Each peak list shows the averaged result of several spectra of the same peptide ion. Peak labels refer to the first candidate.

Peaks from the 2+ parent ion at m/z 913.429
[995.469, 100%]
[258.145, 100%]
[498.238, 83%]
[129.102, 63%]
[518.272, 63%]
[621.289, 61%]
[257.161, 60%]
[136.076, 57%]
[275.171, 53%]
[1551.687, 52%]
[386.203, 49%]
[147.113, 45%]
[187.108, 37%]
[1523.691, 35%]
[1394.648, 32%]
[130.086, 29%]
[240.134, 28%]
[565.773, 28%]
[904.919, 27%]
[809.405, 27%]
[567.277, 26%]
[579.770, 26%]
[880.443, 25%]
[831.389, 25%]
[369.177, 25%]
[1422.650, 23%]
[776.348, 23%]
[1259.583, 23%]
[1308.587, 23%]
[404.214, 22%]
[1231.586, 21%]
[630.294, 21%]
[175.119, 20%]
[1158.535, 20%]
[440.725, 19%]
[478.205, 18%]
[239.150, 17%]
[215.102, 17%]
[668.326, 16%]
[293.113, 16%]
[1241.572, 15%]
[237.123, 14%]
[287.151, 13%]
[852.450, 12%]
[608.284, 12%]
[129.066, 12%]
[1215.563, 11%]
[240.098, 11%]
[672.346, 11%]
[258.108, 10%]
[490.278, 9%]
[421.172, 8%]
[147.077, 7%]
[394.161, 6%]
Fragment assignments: 129.102 y1-H2O, 130.086 y1-NH3, 136.076 imm Y, 147.113 y1, 187.108 a2, 215.102 b2, 240.098 int. EQ-H2O, 257.161 y2-H2O, 258.108 int. EQ, 258.145 y2-NH3, 275.171 y2, 293.113 int. YE, 386.203 y3-H2O, 394.161 int. TYE, 404.214 y3, 421.172 int. YEQ, 440.725 b8²⁺, 478.205 int. PGHAD, 490.278 a4, 498.238 b9²⁺, 518.272 b4, 567.277 y4, 579.770 b10²⁺, 621.289 b11-H2O²⁺, 630.294 b11²⁺, 668.326 y5, 672.346 b6, 776.348 b13²⁺, 809.405 b7, 831.389 y6, 852.450 a8, 880.443 b8, 904.919 precursor-NH3²⁺, 995.469 b9, 1158.535 b10, 1231.586 a11, 1241.572 b11-H2O, 1259.583 b11, 1308.587 y11, 1394.648 a12, 1422.650 b12, 1523.691 a13, 1551.687 b13
Best match: DVFRPGHADYTYEQK - very strong
Mods: none | Molecular formula: C82H116N22O26 | Calculated monoisotopic mass: 1824.8431 Da | Matched intensity: 88% | Protein's organism: Escherichia coli | Order taken from the database: D1-V2, F3-R4, P5-G6

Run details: The sample was prepared from Escherichia coli. The fragmentation method was HCD.